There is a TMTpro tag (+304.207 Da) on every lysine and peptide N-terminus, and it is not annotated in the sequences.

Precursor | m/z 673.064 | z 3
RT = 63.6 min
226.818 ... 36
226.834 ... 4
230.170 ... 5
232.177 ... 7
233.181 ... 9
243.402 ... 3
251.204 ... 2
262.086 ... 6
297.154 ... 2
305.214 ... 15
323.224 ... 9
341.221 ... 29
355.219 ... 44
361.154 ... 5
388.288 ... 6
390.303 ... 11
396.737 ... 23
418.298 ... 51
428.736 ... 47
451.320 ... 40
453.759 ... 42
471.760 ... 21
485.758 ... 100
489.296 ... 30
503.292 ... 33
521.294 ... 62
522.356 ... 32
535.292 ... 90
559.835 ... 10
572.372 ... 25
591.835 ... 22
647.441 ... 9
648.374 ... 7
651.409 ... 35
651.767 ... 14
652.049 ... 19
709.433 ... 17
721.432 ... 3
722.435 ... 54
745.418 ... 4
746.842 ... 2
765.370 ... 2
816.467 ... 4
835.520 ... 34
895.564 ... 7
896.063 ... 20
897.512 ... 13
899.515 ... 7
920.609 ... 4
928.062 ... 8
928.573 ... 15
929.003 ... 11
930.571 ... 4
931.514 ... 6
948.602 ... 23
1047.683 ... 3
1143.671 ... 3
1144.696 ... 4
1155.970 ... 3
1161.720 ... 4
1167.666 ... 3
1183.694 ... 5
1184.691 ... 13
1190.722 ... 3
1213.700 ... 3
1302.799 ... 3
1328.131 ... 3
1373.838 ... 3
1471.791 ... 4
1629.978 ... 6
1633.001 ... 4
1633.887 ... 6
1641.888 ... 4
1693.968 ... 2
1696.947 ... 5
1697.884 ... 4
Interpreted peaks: 451.32 [y1] | 522.36 [y2] | 722.44 [y4] | 835.52 [y5] | 948.60 [y6] | 1161.72 [y8] | 418.30 [b1] | 572.37 [b3] | 709.43 [b4] | 355.22 [b4++] | 428.74 [b5++] | 485.76 [b6++] | 535.29 [b7++] | 591.84 [b8++] | 648.37 [b9++] | 1144.70 [y8-NH3] | 390.30 [a1] | 262.09 [internal M[Oxidation]N] | 361.15 [internal M[Oxidation]NV] | 305.21 [cleaved tag]
First choice: LPGHM[Oxidation]NVLLAEAK
Reliability: very high
Calculated mass: 2016.1687 Da
Bond coverage: 10 of 12
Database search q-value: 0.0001
Stretches of unproven order: P2-G3, A10-E11

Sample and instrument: The proteins had been digested by trypsin. Spectrometer: Orbitrap Fusion Lumos.